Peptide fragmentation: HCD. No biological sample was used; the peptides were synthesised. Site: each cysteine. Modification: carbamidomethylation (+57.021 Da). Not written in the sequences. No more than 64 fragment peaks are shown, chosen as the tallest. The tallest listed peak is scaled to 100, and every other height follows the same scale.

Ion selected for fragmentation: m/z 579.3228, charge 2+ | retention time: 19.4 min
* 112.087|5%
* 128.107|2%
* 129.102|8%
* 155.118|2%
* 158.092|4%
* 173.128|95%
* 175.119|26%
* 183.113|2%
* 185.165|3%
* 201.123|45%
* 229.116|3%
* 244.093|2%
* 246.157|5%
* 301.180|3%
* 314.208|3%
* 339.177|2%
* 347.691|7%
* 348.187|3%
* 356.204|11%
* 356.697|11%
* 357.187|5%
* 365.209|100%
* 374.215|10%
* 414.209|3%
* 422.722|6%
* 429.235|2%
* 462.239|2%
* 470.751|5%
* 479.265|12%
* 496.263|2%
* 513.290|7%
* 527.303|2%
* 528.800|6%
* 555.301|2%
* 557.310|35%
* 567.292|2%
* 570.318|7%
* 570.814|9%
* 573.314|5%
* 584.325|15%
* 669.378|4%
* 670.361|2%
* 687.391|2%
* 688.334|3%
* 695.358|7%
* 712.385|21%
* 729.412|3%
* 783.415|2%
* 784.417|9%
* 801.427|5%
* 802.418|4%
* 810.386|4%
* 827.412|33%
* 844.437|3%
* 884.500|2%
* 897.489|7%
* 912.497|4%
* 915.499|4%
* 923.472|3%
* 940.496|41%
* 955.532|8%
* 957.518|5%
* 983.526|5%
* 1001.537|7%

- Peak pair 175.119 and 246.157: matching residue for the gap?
  The gap amounts to 71.038; the matching residue is alanine (A) at residue mass 71.037.

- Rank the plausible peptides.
    TVLDQARQAR [confident, 99%]

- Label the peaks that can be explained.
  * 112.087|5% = immonium R-NH3
* 128.107|2% = none
* 129.102|8% = none
* 155.118|2% = none
* 158.092|4% = y1-NH3
* 173.128|95% = a2
* 175.119|26% = y1
* 183.113|2% = b2-H2O
* 185.165|3% = none
* 201.123|45% = b2
* 229.116|3% = LD internal
* 244.093|2% = DQ internal
* 246.157|5% = y2
* 301.180|3% = y5++
* 314.208|3% = b3
* 339.177|2% = none
* 347.691|7% = none
* 348.187|3% = none
* 356.204|11% = y3-H2O
* 356.697|11% = y6-NH3++
* 357.187|5% = y3-NH3
* 365.209|100% = y6++
* 374.215|10% = y3
* 414.209|3% = y7-NH3++
* 422.722|6% = y7++
* 429.235|2% = b4
* 462.239|2% = none
* 470.751|5% = y8-NH3++
* 479.265|12% = y8++
* 496.263|2% = none
* 513.290|7% = y4-NH3
* 527.303|2% = none
* 528.800|6% = y9++
* 555.301|2% = none
* 557.310|35% = none
* 567.292|2% = none
* 570.318|7% = p-H2O++
* 570.814|9% = p-NH3++
* 573.314|5% = none
* 584.325|15% = y5-NH3
* 669.378|4% = none
* 670.361|2% = none
* 687.391|2% = none
* 688.334|3% = none
* 695.358|7% = none
* 712.385|21% = y6-NH3
* 729.412|3% = y6
* 783.415|2% = none
* 784.417|9% = none
* 801.427|5% = none
* 802.418|4% = none
* 810.386|4% = none
* 827.412|33% = y7-NH3
* 844.437|3% = y7
* 884.500|2% = a8
* 897.489|7% = none
* 912.497|4% = b8
* 915.499|4% = none
* 923.472|3% = none
* 940.496|41% = y8-NH3
* 955.532|8% = a9
* 957.518|5% = y8
* 983.526|5% = b9
* 1001.537|7% = none

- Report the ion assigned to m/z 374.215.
  m/z 374.215 represents y3, namely the last 3 residues (QAR), charge 1+.